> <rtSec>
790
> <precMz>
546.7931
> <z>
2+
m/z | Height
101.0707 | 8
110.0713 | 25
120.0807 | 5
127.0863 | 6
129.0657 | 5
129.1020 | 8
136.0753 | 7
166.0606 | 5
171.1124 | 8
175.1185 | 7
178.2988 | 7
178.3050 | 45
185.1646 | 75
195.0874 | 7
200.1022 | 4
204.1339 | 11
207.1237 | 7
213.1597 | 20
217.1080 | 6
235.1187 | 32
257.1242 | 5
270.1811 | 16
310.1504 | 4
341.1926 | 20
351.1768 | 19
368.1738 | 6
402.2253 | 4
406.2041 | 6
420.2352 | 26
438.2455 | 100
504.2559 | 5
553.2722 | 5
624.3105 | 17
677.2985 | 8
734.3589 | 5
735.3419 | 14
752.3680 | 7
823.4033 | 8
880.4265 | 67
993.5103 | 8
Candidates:
  VLGAQADPHGK | 99%
Molecular formula: C47H77N15O15 | Theoretical neutral mass: 1091.5724 Da | Mass error: -0.6 ppm | Matched intensity: 79% | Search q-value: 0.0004 | Precursor neutral mass: 1091.572 Da | Residues whose order the peaks leave open: G10-K11
Assignments: 101.0707 is imm(Q), 110.0713 is imm(H), 129.0657 is internal GA, 129.1020 is y1-H2O, 171.1124 is internal LG, 185.1646 is a2, 195.0874 is internal HG, 200.1022 is internal AQ, 204.1339 is y2, 207.1237 is internal PH-CO, 213.1597 is b2, 235.1187 is internal PH, 257.1242 is internal GAQ, 270.1811 is b3, 341.1926 is y3, 368.1738 is y7-NH3^2, 420.2352 is y4-H2O, 438.2455 is y4, 553.2722 is y5, 624.3105 is y6, 734.3589 is y7-H2O, 735.3419 is y7-NH3, 752.3680 is y7, 823.4033 is y8, 880.4265 is y9, 993.5103 is y10

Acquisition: The sample was obtained from Scylla paramamosain. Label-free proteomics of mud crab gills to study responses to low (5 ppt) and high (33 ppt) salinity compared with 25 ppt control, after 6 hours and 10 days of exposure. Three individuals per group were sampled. Proteolysis: trypsin. Instrument: Orbitrap Fusion Lumos; fragmentation: HCD.